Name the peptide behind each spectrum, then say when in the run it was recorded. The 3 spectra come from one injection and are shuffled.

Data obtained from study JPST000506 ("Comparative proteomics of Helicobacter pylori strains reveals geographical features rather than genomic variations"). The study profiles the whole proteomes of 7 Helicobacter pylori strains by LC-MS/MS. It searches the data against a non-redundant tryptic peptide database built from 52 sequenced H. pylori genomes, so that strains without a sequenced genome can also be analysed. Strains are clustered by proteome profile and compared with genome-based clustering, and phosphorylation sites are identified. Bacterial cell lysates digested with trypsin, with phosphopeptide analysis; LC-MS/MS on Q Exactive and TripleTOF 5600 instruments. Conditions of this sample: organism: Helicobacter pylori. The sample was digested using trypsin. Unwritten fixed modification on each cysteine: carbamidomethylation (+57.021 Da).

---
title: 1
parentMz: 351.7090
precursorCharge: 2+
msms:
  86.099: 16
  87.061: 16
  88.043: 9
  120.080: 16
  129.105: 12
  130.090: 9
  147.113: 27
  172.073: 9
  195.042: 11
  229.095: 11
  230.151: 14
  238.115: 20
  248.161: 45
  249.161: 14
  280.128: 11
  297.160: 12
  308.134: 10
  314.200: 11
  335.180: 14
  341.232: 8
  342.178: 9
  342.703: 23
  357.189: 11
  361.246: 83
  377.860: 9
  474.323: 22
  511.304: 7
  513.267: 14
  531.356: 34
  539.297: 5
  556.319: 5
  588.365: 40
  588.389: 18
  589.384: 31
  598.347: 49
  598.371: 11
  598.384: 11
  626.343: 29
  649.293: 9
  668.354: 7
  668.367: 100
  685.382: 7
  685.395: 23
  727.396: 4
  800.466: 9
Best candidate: NGGIITK, very strong
Fragment matches: y1 (147.113) | y2 (248.161) | y3 (361.246) | y4 (474.323) | y5 (531.356) | y6 (588.365) | b2 (172.073) | b3 (229.095) | b4 (342.178) | b6 (556.319) | y2-18 (230.151) | p-18^2 (342.703) | imm(L/I) (86.099)
tR = 78.9 min

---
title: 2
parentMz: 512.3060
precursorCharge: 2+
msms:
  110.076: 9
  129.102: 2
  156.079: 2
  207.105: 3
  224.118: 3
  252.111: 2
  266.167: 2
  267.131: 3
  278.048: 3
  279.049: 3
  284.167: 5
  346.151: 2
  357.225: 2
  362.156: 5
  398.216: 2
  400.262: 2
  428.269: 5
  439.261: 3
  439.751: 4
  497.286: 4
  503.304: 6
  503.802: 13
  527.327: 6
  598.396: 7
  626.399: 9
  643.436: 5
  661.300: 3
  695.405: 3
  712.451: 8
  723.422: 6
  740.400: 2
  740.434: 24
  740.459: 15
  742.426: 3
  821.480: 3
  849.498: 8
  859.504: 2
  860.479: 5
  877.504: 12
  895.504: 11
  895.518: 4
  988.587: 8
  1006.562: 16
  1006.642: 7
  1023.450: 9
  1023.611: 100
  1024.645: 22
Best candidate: RSLAVVNHK, very strong
Fragment matches: y2 (284.167) | y3 (398.216) | y4 (497.286) | b3 (357.225) | b4 (428.269) | b5 (527.327) | b6 (626.399) | b7 (740.434) | b8 (877.504) | b8^2 (439.261) | y1-18 (129.102) | y8-18 (849.498) | b7-17 (723.422) | b8-18 (859.504) | b8-17 (860.479) | a7 (712.451) | p-18^2 (503.304) | p-17^2 (503.802) | p (1023.611)
tR = 69.1 min

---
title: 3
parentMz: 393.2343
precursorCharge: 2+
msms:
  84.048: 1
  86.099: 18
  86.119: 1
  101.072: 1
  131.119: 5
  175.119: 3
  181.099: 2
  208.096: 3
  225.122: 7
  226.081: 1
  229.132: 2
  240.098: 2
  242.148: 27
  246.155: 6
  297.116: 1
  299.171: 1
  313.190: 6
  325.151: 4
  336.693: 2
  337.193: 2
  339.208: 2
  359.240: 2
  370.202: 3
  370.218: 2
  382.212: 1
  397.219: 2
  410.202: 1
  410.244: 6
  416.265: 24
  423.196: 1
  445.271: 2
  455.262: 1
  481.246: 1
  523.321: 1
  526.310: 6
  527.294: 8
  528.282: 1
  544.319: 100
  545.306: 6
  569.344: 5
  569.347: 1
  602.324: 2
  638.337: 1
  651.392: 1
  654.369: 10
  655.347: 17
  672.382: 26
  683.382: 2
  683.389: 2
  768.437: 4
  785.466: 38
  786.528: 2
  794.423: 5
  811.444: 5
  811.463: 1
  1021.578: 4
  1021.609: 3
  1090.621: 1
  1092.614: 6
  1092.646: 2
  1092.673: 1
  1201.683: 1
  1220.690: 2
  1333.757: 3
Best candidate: IQQGLAR, very strong
Fragment matches: y1 (175.119) | y2 (246.155) | y3 (359.240) | y4 (416.265) | y5 (544.319) | y6 (672.382) | y6^2 (336.693) | b2 (242.148) | b3 (370.202) | y2-17 (229.132) | y5-17 (527.294) | y6-17 (655.347) | b2-17 (225.122) | b4-17 (410.202) | p (785.466) | int QGL (299.171) | imm(L/I) (86.099) | imm(Q) (101.072)
tR = 83.5 min